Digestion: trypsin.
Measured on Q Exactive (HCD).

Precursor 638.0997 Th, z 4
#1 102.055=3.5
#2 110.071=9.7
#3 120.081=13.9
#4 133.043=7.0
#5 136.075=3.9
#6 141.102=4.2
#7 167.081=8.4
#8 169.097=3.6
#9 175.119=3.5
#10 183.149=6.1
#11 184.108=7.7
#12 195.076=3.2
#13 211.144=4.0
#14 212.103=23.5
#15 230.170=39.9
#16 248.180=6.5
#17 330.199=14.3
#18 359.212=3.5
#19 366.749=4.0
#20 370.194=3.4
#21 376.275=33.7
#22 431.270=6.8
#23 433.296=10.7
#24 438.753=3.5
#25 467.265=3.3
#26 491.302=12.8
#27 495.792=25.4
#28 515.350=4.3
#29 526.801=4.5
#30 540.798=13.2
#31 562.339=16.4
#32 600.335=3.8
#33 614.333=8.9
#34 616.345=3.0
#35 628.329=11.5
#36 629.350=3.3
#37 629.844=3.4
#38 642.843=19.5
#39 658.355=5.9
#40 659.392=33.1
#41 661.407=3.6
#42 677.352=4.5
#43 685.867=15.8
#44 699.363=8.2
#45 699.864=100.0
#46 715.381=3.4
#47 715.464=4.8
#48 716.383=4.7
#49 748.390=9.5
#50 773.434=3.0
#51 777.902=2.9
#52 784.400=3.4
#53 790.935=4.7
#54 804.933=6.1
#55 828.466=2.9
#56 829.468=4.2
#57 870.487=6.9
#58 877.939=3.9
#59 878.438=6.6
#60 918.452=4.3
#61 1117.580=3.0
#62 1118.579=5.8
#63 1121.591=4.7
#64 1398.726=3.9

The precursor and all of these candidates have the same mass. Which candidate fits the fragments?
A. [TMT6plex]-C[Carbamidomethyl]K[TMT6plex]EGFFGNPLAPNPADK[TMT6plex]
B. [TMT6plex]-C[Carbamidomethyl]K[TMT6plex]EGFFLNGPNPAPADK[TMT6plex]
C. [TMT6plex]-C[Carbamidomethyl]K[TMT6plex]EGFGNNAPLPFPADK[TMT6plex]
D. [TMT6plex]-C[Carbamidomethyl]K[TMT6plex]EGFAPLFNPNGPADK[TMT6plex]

Answer A: [TMT6plex]-C[Carbamidomethyl]K[TMT6plex]EGFFGNPLAPNPADK[TMT6plex]. Matches (b and y ions) = 16 for A, 10 for B, 8 for C and 8 for D.

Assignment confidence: 99%
What each peak is: immonium E (102.06), immonium F (120.08), immonium C(cam) (133.04), int AP-CO (141.10), int AP (169.10), int PL-CO (183.15), int NP-CO (184.11), int PL (211.14), int NP (212.10), tag ion (230.17), y4^2 (330.20), y1 (376.28), b3^2 (438.75), b4^2 (467.27), y2 (491.30), b5^2 (540.80), y3 (562.34), b6^2 (614.33), b7^2 (642.84), y4 (659.39), b8^2 (699.86), b9^2 (748.39), y5 (773.43), b10^2 (804.93), y6 (870.49), b8 (1398.73)